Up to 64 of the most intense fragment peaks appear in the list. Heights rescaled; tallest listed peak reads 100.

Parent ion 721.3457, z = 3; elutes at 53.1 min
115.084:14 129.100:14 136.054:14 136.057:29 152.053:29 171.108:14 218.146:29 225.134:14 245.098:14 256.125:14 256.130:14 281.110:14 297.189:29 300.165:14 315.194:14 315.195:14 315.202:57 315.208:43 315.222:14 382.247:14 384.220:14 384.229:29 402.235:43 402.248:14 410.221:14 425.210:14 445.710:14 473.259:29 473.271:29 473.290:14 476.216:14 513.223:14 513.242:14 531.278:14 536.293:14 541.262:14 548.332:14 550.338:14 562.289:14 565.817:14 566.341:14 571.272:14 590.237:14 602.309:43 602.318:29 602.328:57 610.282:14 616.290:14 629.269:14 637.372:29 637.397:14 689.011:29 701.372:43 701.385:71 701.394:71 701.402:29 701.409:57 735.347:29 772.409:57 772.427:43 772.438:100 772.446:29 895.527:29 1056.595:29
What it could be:
* S[Phospho]PAKSLAGS[Phospho]M[Oxidation]GNLAVEASPAK 50%
* SPAKS[Phospho]LAGS[Phospho]M[Oxidation]GNLAVEASPAK 35%
Protein's organism: Chlamydomonas reinhardtii | Observed mass: 2161.015 Da
Fragment matches for the first candidate:
701.385	y7
315.202	y3
402.235	y4
602.309	y12²⁺
772.427	y8
473.271	y5
602.318	y6
637.372	b7-H3PO4
735.347	b7
256.130	ASP internal
384.220	y4-H2O
566.341	b6-H3PO4

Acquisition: Sample origin: Chlamydomonas reinhardtii. Cleaved with trypsin. MS used: TripleTOF 5600.